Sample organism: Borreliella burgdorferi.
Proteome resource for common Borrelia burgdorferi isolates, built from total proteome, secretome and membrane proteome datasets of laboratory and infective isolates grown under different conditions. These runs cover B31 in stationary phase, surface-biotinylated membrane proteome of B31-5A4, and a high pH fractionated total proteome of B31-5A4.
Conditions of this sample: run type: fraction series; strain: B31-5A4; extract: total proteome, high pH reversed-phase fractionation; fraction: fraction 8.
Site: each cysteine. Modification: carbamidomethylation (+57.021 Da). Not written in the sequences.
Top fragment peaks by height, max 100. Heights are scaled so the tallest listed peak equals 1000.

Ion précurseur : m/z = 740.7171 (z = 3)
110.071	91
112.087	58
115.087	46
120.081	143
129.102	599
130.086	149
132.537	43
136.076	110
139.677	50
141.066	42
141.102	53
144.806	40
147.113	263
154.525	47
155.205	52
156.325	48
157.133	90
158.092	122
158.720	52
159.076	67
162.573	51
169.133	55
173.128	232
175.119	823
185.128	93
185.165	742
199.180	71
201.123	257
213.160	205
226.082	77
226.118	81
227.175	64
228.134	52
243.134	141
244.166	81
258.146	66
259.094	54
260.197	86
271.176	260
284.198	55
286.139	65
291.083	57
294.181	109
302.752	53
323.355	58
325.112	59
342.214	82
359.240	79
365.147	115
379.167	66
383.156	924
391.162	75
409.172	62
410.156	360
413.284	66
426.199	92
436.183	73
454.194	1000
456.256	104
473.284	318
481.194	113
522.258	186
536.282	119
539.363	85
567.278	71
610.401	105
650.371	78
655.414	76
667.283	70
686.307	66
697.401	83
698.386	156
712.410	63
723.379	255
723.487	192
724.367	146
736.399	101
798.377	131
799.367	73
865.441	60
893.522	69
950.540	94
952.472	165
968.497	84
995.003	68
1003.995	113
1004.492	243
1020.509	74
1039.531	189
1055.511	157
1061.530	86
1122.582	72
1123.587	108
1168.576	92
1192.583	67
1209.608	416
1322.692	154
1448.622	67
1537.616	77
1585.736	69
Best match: VLGTTNSSHISGISESINQFK via the M+1 peak
Reliability: 0.90
Mods: none
Chemical formula: C95H155N27O34
Calculated mass: 2218.1230 Da
Intensity explained: 28%
Measured neutral mass: 2219.129 Da (M+1 peak)
Matched peaks: imm H 110.071; imm F 120.081; y1-H2O 129.102; y1-NH3 130.086; y1 147.113; a2 185.165; b2 213.160; internal-ISG 258.146; y2 294.181; y4 536.282; y6 736.399; y7 865.441; y8 952.472; y19(2+) 1003.995; y19(2+) isotope 1004.492; y10 1122.582; y10 isotope 1123.587; y11-NH3 1192.583; y11 1209.608; y12 1322.692